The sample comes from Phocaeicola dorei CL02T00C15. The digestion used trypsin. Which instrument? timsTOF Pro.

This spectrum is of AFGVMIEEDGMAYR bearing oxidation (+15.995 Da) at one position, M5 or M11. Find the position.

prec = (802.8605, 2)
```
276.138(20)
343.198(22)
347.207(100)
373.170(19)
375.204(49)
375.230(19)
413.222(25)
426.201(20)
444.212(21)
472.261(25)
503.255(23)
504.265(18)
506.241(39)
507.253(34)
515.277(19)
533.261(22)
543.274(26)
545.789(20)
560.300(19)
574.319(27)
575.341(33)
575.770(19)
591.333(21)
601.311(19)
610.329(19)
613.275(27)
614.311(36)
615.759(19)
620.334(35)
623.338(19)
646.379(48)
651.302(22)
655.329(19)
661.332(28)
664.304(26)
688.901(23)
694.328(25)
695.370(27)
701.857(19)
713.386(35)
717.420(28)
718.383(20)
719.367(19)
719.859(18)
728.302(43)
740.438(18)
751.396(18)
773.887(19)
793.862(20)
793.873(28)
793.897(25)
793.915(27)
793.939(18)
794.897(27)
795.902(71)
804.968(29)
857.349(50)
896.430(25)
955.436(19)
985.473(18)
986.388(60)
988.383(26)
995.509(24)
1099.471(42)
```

The modified residue is M11: AFGVMIEEDGM[Oxidation]AYR. Modification at M11 explains y(6) at 728.302, y(7) at 857.349 and y(8) at 986.388; modification at M5 does not.

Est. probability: 99%
Assignments: y(5) (613.275); y(6) (728.302); y(7) (857.349); y(8) (986.388); y(9) (1099.471); y(10)++ (615.759); b(4) (375.204); b(5) (506.241); y(6)-CH4SO (664.304); b(6)-H2O (601.311); a(4) (347.207)